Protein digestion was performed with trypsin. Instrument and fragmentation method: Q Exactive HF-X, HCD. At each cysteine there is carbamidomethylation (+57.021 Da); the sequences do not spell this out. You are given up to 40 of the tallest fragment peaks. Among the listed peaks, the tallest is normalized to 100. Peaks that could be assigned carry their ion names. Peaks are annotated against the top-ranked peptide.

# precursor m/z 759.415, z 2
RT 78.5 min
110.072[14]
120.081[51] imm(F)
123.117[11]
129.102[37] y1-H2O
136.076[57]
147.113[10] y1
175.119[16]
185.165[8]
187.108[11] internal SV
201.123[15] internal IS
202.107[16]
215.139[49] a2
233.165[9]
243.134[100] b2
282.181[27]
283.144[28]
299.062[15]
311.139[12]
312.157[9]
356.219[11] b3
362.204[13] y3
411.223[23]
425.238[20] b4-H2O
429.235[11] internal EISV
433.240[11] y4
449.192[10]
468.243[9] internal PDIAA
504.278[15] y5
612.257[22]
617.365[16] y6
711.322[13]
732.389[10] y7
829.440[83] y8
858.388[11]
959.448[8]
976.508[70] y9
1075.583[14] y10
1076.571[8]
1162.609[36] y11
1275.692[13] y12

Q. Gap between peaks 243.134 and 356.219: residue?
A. Taking the difference yields 113.085, in agreement with leucine or isoleucine (L/I), residue mass 113.084.

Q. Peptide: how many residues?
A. 14 amino acid residues.

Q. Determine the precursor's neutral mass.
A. Result 1516.815 Da; calc: (m/z − 1.00728) × 2.

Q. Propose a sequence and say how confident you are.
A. LEISVFPDIAASQK, 0.99

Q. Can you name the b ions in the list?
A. b2 and b3.

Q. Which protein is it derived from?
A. Ribosomal protein L16 (rpl16, E6ZER6), residues 67 to 80.

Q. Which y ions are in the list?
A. y1, y3, y4, y5, y6, y7, y8, y9, y10, y11 and y12.

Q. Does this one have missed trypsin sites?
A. No missed cleavages.